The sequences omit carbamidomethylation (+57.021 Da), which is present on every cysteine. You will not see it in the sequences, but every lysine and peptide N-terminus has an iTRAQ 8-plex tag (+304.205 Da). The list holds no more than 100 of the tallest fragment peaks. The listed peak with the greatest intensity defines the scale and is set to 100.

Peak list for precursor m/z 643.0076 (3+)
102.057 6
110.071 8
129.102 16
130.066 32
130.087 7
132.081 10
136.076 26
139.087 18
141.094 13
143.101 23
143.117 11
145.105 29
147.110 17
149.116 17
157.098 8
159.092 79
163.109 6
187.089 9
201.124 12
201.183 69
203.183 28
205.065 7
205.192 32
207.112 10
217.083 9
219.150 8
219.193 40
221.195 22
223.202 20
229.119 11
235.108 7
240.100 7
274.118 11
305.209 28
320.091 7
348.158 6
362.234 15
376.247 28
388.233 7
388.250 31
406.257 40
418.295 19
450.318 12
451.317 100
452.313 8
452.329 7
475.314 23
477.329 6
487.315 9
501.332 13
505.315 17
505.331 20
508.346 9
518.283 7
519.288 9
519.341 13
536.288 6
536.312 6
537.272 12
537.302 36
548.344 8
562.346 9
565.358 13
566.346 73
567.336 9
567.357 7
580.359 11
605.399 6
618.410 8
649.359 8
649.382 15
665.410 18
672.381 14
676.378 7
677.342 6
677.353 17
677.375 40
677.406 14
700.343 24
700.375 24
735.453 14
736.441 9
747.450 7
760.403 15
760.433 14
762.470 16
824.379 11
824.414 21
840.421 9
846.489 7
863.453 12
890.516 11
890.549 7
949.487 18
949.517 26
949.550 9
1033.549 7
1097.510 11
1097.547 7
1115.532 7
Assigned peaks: b1+ 406.26 | y1+ 451.32 | a2+ 477.33 | b2-H2O+ 487.32 | b2+ 505.33 | y2-H2O+ 548.34 | y2+ 566.35 | y3+ 665.41 | b5+ 824.41 | b8-H2O+ 1097.51 | b8+ 1115.53
Top hit: TVM[+15.9949]GDFGSFVDK (99%)
Mods: oxidation on M3; Elemental formula: C72[13C]14H135N19[15N]2O26S; Calculated mass: 1926.0018 Da; Mass error: -0.4 ppm; Matched intensity: 19%; Backbone bonds with an ion: 7 of 11; Protein match: Albumin (ALB, P49064); Precursor neutral mass: 1926.001 Da; Order not fixed by the main ion series: M3-D5, F6-S8

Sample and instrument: The biological material was derived from Felis catus. Sample conditions: time: 7 days post-infection. The protease used was trypsin. The spectra were recorded on TripleTOF 5600.